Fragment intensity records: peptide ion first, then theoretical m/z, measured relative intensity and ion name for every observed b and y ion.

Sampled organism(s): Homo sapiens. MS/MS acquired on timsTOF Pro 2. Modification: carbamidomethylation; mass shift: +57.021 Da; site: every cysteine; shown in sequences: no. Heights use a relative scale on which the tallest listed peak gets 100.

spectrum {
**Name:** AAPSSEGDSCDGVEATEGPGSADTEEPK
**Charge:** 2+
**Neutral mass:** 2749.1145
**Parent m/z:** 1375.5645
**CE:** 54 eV
[244.166, 78] = y2
[543.241, 51] = b6
[789.362, 100] = y7
[1030.469, 54] = y10
[1087.490, 63] = y11
[1134.400, 50] = b12
[1233.469, 47] = b13
[1362.511, 27] = b14
[1534.596, 66] = b16
}

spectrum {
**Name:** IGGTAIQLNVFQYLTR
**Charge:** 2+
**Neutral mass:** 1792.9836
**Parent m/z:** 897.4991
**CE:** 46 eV
[228.134, 42] = b3
[400.219, 55] = b5
[513.303, 46] = b6
[552.314, 48] = y4
[641.362, 69] = b7
[680.373, 100] = y5
[754.446, 49] = b8
[827.441, 33] = y6
[926.509, 84] = y7
[967.557, 48] = b10
[1040.552, 83] = y8
[1153.636, 24] = y9
[1281.695, 28] = y10
[1394.779, 38] = y11
}

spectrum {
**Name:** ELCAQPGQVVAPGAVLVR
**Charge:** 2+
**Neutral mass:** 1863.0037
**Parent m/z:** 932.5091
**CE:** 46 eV
[243.134, 52] = b2
[274.187, 52] = y2
[387.271, 47] = y3
[403.165, 52] = b3
[474.202, 28] = b4
[557.377, 43] = y5
[602.260, 56] = b5
[699.313, 52] = b6
[711.451, 86] = y7
[756.334, 55] = b7
[782.488, 38] = y8
[881.557, 42] = y9
[884.393, 100] = b8
[980.625, 97] = y10
[983.461, 35] = b9
[1082.530, 14] = b10
[1165.705, 23] = y12
[1262.758, 40] = y13
}

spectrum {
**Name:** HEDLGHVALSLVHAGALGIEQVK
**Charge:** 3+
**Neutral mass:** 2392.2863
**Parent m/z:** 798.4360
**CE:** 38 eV
[246.181, 65] = y2
[430.206, 57] = b8²⁺
[495.220, 34] = b4
[503.282, 60] = y4
[530.265, 50] = b10²⁺
[561.817, 100] = y11²⁺
[636.341, 84] = b12²⁺
[673.388, 11] = y6
[689.300, 37] = b6
[704.870, 31] = b13²⁺
[768.900, 75] = b15²⁺
[786.472, 31] = y7
[803.470, 45] = y16²⁺
[804.418, 26] = b16²⁺
[853.004, 44] = y17²⁺
[857.509, 15] = y8
[914.531, 24] = y9
[972.490, 16] = b9
[985.568, 40] = y10
[1064.100, 34] = y21²⁺
[1074.563, 44] = b21²⁺
[1122.627, 30] = y11
[1221.695, 32] = y12
}